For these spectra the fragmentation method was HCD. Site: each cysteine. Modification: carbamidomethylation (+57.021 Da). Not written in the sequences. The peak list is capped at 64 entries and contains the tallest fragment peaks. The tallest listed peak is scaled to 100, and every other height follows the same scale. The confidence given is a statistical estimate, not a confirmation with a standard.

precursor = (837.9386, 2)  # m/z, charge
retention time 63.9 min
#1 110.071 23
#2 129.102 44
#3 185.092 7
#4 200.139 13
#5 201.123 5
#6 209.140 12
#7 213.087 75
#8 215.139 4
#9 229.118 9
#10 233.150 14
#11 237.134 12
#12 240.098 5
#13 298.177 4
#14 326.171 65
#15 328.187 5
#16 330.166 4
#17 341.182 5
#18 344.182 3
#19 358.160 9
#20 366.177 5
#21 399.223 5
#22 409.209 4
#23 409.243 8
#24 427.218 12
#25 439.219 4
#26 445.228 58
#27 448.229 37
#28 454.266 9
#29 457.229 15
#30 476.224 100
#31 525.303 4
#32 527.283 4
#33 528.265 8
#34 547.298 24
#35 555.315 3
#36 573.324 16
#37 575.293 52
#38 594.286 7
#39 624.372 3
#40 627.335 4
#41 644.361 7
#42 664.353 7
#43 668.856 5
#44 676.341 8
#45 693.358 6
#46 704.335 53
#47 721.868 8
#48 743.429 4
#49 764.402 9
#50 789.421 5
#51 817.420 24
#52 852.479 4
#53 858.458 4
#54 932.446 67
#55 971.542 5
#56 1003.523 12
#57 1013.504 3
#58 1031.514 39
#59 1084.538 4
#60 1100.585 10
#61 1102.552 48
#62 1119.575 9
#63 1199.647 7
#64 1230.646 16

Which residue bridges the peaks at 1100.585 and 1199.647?
They sit 99.062 apart, and that matches valine (V) (residue mass 99.068).

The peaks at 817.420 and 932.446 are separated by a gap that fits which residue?
That is a gap of 115.026, so it matches aspartate (D) (residue mass 115.027).

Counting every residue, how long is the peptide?
Its length is 15 residues.

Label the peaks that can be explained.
{"imm. H": 110.071, "internal PD-CO": 185.092, "internal AK": 200.139, "internal VE-CO": 201.123, "internal VH-CO": 209.140, "internal PD": 213.087, "y2-H2O": 215.139, "internal VE": 229.118, "y2": 233.150, "internal VH": 237.134, "b2": 240.098, "internal PDL": 326.171, "internal LDV": 328.187, "y3-H2O": 330.166, "internal KPD": 341.182, "internal ELD": 358.160, "internal HVE": 366.177, "internal LDVA": 399.223, "b7^2+": 409.209, "y4-H2O": 427.218, "y4": 445.228, "a4": 448.229, "internal KPDL": 454.266, "internal VELD": 457.229, "b4": 476.224, "a5": 547.298, "y5-H2O": 555.315, "y5": 573.324, "b5": 575.293, "y6-NH3": 627.335, "y6": 644.361, "b12^2+": 664.353, "y12^2+": 668.856, "a6": 676.341, "b6": 704.335, "b13^2+": 721.868, "y7": 743.429, "a7": 789.421, "b7": 817.420, "y8": 858.458, "b8": 932.446, "y9": 971.542, "a9": 1003.523, "b9-H2O": 1013.504, "b9": 1031.514, "b10-H2O": 1084.538, "y10": 1100.585, "b10": 1102.552, "y11": 1199.647, "b11": 1230.646}

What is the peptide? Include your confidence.
[Gln->pyro-Glu]-QQVHVELDVAKPDLT
Reliability: confident

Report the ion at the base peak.
You are looking at b4 at m/z 476.224, which corresponds to the first 4 residues (QQVH), charge 1+.

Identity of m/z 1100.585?
The peak at m/z 1100.585 is y10: the last 10 residues (ELDVAKPDLT), charge 1+.